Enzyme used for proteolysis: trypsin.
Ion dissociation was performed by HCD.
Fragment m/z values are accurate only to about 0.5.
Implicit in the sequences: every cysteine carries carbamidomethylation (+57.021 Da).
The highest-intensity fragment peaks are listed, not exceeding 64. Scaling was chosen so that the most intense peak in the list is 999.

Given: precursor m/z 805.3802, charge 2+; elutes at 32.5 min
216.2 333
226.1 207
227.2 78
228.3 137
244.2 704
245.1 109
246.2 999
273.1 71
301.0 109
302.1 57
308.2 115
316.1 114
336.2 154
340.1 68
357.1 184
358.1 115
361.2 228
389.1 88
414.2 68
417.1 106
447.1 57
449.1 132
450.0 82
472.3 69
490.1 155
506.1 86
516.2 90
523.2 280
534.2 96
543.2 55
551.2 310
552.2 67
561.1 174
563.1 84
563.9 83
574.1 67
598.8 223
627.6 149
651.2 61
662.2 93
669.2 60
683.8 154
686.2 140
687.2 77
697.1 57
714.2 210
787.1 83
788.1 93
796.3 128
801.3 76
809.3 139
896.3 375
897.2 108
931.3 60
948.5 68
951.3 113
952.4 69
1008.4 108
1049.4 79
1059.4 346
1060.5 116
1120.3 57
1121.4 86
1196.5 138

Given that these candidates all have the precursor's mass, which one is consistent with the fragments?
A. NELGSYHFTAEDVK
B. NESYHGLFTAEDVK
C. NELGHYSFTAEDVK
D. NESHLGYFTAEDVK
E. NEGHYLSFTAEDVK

The answer is NELGHYSFTAEDVK, option C. How many b and y ions match? 17 for A, 12 for B, 22 for C, 12 for D and 16 for E.

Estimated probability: 0.99
Annotation: a2 (216.2); b2 (244.2); y2 (246.2); b3-NH3 (340.1); b3 (357.1); y3 (361.2); b4 (414.2); y4-H2O (472.3); y4 (490.1); a5 (523.2); b5-NH3 (534.2); y5-H2O (543.2); b5 (551.2); b5 13C (552.2); y5 (561.1); y10^2 (598.8); y6 (662.2); y12^2 (683.8); a6 (686.2); b6 (714.2); parent-H2O^2 (796.3); b7 (801.3); y7 (809.3); y8 (896.3); y8 13C (897.2); b8-NH3 (931.3); b8 (948.5); b9 (1049.4); y9 (1059.4); y9 13C (1060.5); b10 (1120.3); y10 (1196.5)